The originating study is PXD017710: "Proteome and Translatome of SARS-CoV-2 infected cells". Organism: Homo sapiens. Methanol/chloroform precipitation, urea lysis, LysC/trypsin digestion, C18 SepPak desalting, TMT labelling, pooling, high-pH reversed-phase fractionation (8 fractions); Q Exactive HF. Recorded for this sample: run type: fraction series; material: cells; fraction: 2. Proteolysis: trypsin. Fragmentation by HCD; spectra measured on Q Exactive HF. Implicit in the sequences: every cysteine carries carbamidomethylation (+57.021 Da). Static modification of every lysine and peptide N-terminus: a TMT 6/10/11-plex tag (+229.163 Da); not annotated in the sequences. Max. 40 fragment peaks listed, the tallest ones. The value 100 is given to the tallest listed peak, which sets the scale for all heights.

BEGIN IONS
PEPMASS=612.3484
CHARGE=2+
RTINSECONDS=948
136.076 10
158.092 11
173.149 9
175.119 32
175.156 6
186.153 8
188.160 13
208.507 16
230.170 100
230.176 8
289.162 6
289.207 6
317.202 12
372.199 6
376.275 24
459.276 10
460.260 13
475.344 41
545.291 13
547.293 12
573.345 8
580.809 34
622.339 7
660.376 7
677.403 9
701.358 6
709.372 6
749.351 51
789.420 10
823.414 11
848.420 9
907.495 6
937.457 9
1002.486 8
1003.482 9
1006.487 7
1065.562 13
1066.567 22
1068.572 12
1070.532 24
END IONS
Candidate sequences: {"STESDVK": 0.98}
Formula: C46[13C]8H92N10[15N]2O19
Share of listed intensity explained: 47%
Bond coverage: 4 of 6
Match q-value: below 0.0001
Species: Homo sapiens
Residues whose order the peaks leave open: T2-E3, S4-D5
Marked peaks: 230.170 (whole tag), 749.351 (b5+), 475.344 (y2+), 376.275 (y1+), 317.202 (b1+), 547.293 (b3+), 789.420 (y5-NH3+), 677.403 (y4+), 848.420 (b6+), 573.345 (y3-NH3+), 660.376 (y4-NH3+), 289.207 (a1+), 907.495 (y6+)